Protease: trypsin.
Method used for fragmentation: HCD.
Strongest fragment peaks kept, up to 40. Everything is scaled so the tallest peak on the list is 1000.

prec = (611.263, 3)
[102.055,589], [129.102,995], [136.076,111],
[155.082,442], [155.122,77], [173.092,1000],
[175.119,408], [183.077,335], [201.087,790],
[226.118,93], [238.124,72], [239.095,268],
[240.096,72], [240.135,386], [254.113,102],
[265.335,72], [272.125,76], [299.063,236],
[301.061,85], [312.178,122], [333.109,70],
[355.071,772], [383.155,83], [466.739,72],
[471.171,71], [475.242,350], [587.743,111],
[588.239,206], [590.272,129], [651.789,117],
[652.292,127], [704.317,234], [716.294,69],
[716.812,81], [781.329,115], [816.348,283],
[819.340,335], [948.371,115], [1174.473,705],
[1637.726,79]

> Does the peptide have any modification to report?
No, none to report.

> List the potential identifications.
EAAEEKPEEDNDYHR (99%)

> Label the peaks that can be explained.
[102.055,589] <a1>, [129.102,995] <?>, [136.076,111] <imm Y>,
[155.082,442] <?>, [155.122,77] <?>, [173.092,1000] <a2>,
[175.119,408] <y1>, [183.077,335] <b2-H2O>, [201.087,790] <b2>,
[226.118,93] <?>, [238.124,72] <y3 2+>, [239.095,268] <?>,
[240.096,72] <?>, [240.135,386] <?>, [254.113,102] <b3-H2O>,
[265.335,72] <?>, [272.125,76] <b3>, [299.063,236] <?>,
[301.061,85] <?>, [312.178,122] <y2>, [333.109,70] <?>,
[355.071,772] <?>, [383.155,83] <b4-H2O>, [466.739,72] <?>,
[471.171,71] <internal PEED>, [475.242,350] <y3>, [587.743,111] <y9 2+>,
[588.239,206] <?>, [590.272,129] <y4>, [651.789,117] <y10 2+>,
[652.292,127] <y10 2+ iso1>, [704.317,234] <y5>, [716.294,69] <?>,
[716.812,81] <?>, [781.329,115] <?>, [816.348,283] <y13 2+>,
[819.340,335] <y6>, [948.371,115] <y7>, [1174.473,705] <y9>,
[1637.726,79] <?>